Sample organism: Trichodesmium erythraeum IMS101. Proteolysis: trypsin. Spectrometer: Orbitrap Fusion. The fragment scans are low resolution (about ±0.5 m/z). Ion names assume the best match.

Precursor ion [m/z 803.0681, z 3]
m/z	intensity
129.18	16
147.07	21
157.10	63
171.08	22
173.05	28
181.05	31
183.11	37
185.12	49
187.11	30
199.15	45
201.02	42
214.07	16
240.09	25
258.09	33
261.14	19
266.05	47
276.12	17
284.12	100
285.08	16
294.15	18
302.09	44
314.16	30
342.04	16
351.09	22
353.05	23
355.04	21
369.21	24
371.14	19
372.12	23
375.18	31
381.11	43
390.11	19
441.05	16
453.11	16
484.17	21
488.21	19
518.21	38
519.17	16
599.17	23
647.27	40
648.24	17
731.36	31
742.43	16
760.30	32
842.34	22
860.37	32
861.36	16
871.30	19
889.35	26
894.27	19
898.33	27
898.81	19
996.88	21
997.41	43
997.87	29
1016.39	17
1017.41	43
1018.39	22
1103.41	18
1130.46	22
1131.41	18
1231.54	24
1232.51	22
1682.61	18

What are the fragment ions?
{"y1 +K": 147.07, "y2 +N": 261.14, "y3 +E": 390.11, "y4 +K": 518.21, "y5 +E": 647.27, "y6 +I": 760.30, "y6++": 381.11, "y8 +EQ": 1017.41, "y9 +L": 1130.46, "y10 +T": 1231.54, "y15+++": 599.17, "y17++ +PT": 997.41, "b2 +EA": 201.02, "b3 +T": 302.09, "y3-H2O": 372.12, "y6-H2O": 742.43, "y7-NH3": 871.30, "b3-H2O": 284.12, "a2": 173.05, "a5": 484.17, "y15-NH3++ or y15-H2O++": 889.35, "b9 or y15++": 898.33, "y4 isotope": 519.17, "y5 isotope": 648.24, "y8 isotope": 1018.39, "y9 isotope": 1131.41, "y10 isotope": 1232.51}

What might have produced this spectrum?
EATLPTIGDDYTLEQIEKENK (0.99)

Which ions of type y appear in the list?
y1, y2, y3, y4, y5, y6, y8, y9, y10, y15 and y17.

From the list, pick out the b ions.
b2 and b3.

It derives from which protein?
SnoaL-like domain-containing protein (Tery_5020, Q10UZ2), residues 40 to 60.